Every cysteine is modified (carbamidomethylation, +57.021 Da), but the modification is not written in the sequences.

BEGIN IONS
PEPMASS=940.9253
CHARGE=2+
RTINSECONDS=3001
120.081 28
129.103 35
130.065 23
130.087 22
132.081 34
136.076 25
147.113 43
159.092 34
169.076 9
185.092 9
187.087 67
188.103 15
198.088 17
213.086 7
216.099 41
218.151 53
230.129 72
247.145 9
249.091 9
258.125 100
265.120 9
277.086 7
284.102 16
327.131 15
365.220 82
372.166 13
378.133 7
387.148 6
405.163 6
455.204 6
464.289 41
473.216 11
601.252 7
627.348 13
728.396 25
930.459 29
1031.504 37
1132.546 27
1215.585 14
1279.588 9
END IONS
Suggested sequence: AWNTEM[Oxidation]TTSDTYVFAK
Reliability: 99%
PTMs: oxidation on M6
Calculated mass: 1879.8298 Da
Precursor mass error: +3.3 ppm
Share of listed intensity explained: 81%
Backbone bonds with an ion: 13 of 15
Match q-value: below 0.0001
From protein: Sugar ABC transporter substrate-binding protein (FUT82_05780, A0AAE6M7A2)
Position in protein: 368-383
Order taken from the database: A1-W2, S9-D10
Labelled peaks: 147.113 = y1, 218.151 = y2, 365.220 = y3, 464.289 = y4, 627.348 = y5, 728.396 = y6, 930.459 = y8, 1031.504 = y9, 1132.546 = y10, 1279.588 = y11, 258.125 = b2, 372.166 = b3, 473.216 = b4, 129.103 = y1-H2O, 130.087 = y1-NH3, 1215.585 = y11-CH4SO, 455.204 = b4-H2O, 230.129 = a2, 188.103 = internal-NT-CO, 198.088 = internal-NT-H2O, 216.099 = internal-NT, 247.145 = internal-VF, 249.091 = internal-M[Oxidation]T, 265.120 = internal-TY, 277.086 = internal-EM[Oxidation], 378.133 = internal-TEM[Oxidation], 405.163 = internal-TTSD, 120.081 = imm(F), 136.076 = imm(Y), 159.092 = imm(W)

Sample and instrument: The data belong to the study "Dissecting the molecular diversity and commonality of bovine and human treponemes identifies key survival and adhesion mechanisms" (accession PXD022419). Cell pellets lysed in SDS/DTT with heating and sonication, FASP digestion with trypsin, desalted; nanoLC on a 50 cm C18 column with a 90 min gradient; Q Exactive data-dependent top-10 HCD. Experimental condition: material: cell pellet. Enzymatic digestion was performed using trypsin. Data acquired on Q Exactive.